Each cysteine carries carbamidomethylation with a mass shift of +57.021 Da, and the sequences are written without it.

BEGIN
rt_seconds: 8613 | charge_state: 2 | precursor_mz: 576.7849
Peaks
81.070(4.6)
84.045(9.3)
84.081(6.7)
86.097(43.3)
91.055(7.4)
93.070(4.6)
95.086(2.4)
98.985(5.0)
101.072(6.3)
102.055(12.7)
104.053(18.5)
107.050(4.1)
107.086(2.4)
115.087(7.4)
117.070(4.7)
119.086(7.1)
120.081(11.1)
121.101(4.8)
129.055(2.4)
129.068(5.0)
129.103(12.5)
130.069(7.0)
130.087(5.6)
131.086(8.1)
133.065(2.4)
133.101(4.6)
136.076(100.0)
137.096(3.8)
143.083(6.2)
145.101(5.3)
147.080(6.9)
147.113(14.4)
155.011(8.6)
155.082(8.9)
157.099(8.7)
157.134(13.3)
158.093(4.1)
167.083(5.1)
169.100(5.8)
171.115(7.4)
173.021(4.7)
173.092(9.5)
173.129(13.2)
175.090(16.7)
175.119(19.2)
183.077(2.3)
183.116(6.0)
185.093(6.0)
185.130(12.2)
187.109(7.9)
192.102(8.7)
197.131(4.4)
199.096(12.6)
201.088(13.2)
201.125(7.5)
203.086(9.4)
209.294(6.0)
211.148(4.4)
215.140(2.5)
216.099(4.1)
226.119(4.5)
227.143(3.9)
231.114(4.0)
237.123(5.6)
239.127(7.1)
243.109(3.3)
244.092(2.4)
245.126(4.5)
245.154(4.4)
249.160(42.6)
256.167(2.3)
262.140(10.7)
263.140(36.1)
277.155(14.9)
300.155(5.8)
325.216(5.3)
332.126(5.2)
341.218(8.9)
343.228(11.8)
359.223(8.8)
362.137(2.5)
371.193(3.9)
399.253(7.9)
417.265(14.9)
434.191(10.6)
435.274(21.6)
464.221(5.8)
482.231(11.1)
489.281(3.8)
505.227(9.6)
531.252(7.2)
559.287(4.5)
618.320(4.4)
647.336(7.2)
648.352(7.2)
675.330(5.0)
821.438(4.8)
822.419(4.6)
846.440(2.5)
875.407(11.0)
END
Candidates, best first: {"MAEAVQNYVK": "35%", "YLAEVAAGDDK selected as M+1": "25%", "something else": "40%"}
Another sequence also explains some of the peaks.
Annotated peaks for the first candidate:
Imm-E-H2O 84.045
Imm-K-NH3 84.081
Imm-Q 101.072
Imm-E 102.055
Imm-M 104.053
y1-H2O+ 129.103
y1-NH3+ 130.087
Imm-Y 136.076
y1+ 147.113
a2+ 175.090
b2+ 203.086
b3+ 332.126
y7+ 821.438

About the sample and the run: Sample species: Felis catus. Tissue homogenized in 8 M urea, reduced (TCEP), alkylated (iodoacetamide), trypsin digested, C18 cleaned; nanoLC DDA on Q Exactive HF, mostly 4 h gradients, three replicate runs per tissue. Sample conditions: material: brain tissue; health: healthy. Peptides were produced with trypsin as the protease. MS instrument: Q Exactive HF | fragmentation: HCD.